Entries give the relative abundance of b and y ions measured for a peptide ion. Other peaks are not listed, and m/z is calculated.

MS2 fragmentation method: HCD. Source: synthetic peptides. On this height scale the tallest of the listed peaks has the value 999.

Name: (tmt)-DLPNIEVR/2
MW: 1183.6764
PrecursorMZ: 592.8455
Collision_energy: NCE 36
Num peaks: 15
175.119 470 y1+
274.187 999 y2+
345.197 549 b1+
364.208 20 y6++
403.230 30 y3+
458.281 480 b2+
516.314 30 y4+
555.334 20 b3+
630.357 20 y5+
669.377 609 b4+
727.410 380 y6+
782.461 270 b5+
840.494 679 y7+
911.504 679 b6+
1010.572 100 b7+

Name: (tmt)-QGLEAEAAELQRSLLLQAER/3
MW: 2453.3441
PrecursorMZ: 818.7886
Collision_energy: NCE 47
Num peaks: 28
175.119 999 y1+
304.162 90 y2+
358.229 380 b1+
365.216 20 y6++
375.199 130 y3+
415.250 350 b2+
503.257 130 y4+
528.334 290 b3+
607.354 20 y10++
616.341 130 y5+
657.377 569 b4+
663.896 60 y11++
728.414 330 b5+
729.425 210 y6+
763.412 30 b12++
799.455 60 y14++
806.928 60 b13++
842.509 100 y7+
857.457 340 b6+
863.470 50 b14++
863.976 50 y15++
899.495 20 y16++
920.012 40 b15++
928.494 170 b7+
929.541 210 y8+
999.531 80 b8+
1128.573 70 b9+
1241.657 10 b10+

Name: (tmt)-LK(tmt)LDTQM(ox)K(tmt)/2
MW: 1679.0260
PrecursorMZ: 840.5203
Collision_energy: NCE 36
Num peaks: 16
343.254 210 b1+
376.276 450 y1+
464.815 130 b4++
523.311 40 y2+
579.368 50 b6++
669.397 100 y7++
700.512 400 b2+
752.417 210 y4+
813.596 160 b3+
867.444 60 y5+
928.623 999 b4+
980.528 70 y6+
1029.671 110 b5+
1157.729 240 b6+
1304.765 50 b7+
1337.786 40 y7+

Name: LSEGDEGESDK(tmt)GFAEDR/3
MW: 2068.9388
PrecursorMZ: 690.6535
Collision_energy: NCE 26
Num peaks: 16
175.119 150 y1+
201.123 230 b2+
290.146 90 y2+
419.188 50 y3+
490.226 110 y4+
502.214 50 b5+
526.290 180 y7++
583.804 140 y8++
627.320 390 y9++
694.315 140 y6+
720.352 829 y11++
784.873 430 y12++
842.387 280 y13++
870.897 999 y14++
935.419 999 y15++
978.935 919 y16++

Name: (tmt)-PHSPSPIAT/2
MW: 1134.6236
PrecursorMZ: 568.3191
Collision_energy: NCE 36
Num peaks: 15
120.066 107 y1+
191.103 95 y2+
324.687 71 b4++
368.203 690 b5++
401.239 59 y4+
416.729 238 b6++
464.282 357 b2+
473.271 83 b7++
508.790 36 b8++
551.314 714 b3+
585.324 24 y6+
648.367 36 b4+
735.399 999 b5+
832.451 12 b6+
945.536 83 b7+

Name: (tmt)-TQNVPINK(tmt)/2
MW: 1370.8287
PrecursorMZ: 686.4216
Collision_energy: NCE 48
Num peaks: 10
331.218 519 b1+
376.276 310 y1+
459.276 579 b2+
490.319 390 y2+
573.319 999 b3+
603.403 80 y3+
672.388 200 b4+
700.456 420 y4+
769.441 20 b5+
799.524 20 y5+

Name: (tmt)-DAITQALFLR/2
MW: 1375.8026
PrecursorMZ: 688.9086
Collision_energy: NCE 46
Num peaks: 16
175.119 999 y1+
288.203 150 y2+
345.197 929 b1+
416.234 939 b2+
435.271 110 y3+
529.318 939 b3+
548.355 80 y4+
619.393 100 y5+
630.366 470 b4+
747.451 70 y6+
758.425 699 b5+
829.462 549 b6+
848.499 100 y7+
942.546 80 b7+
961.583 50 y8+
1032.620 260 y9+

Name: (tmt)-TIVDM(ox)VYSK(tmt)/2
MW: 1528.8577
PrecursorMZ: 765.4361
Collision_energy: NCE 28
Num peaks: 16
331.218 470 b1+
376.276 270 y1+
444.302 470 b2+
463.308 300 y2+
543.370 420 b3+
626.371 390 y3+
658.397 999 b4+
725.440 170 y4+
805.433 110 b5+
872.475 350 y5+
904.501 120 b6+
987.502 170 y6+
1067.564 50 b7+
1086.570 120 y7+
1154.596 50 b8+
1199.654 90 y8+

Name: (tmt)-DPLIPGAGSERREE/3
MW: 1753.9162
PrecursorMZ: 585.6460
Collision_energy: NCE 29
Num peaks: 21
148.060 50 y1+
295.156 749 y4++
345.197 829 b1+
359.678 20 y5++
403.194 10 y6++
431.704 30 y7++
433.204 30 y3+
442.250 70 b2+
467.223 20 y8++
495.734 10 y9++
544.260 480 y10++
555.334 559 b3+
589.305 20 y4+
600.802 50 y11++
657.344 20 y12++
661.867 20 b11++
668.418 460 b4+
705.870 999 y13++
822.492 10 b6+
1087.513 50 y10+
1166.625 40 b10+